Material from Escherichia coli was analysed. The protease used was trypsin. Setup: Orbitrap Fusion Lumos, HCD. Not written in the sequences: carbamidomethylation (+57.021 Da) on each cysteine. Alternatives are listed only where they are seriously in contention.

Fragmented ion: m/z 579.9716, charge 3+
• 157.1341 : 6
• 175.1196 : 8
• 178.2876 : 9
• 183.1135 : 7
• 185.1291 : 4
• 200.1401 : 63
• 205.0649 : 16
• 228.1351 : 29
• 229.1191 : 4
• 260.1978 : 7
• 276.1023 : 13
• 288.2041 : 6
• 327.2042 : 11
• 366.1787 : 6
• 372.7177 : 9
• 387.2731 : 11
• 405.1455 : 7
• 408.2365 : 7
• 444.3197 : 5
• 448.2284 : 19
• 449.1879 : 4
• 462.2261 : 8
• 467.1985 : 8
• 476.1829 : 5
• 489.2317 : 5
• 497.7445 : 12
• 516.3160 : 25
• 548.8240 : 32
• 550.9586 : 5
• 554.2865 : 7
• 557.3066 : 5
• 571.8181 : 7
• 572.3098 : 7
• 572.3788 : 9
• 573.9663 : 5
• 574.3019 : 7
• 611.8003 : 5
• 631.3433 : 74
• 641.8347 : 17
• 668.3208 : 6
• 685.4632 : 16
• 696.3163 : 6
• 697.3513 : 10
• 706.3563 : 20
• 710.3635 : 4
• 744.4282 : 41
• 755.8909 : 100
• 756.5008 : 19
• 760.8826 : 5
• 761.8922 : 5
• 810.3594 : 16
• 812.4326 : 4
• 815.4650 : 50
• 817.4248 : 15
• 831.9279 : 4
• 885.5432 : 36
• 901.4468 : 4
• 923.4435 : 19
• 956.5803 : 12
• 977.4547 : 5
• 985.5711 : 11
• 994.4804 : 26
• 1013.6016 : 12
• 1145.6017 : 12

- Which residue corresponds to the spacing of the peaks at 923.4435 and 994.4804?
  The two peaks differ by 71.0369; this matches alanine (A), residue mass 71.0371.

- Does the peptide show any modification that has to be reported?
  None to report.

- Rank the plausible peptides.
  NLVEHCGIALDEVLR
Probability correct: 99%

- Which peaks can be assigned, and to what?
  175.1196: y1
288.2041: y2
387.2731: y3
516.3160: y4
631.3433: y5
744.4282: y6
372.7177: y6²⁺
815.4650: y7
408.2365: y7²⁺
985.5711: y9
1145.6017: y10
641.8347: y11²⁺
706.3563: y12²⁺
755.8909: y13²⁺
812.4326: y14²⁺
228.1351: b2
327.2042: b3
810.3594: b7
923.4435: b8
462.2261: b8²⁺
994.4804: b9
497.7445: b9²⁺
554.2865: b10²⁺
611.8003: b11²⁺
697.3513: y12-H2O²⁺
977.4547: b9-NH3
489.2317: b9-NH3²⁺
200.1401: a2
573.9663: precursor-H2O³⁺
574.3019: precursor-NH3³⁺
157.1341: internal IA-CO
185.1291: internal IA
229.1191: internal VE
366.1787: internal VEH

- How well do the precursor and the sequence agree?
  Theory gives m/z 579.9699; the error is then +2.9 ppm.

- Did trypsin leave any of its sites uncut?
  Zero.

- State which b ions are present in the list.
  b2, b3, b7, b8, b9, b10 and b11.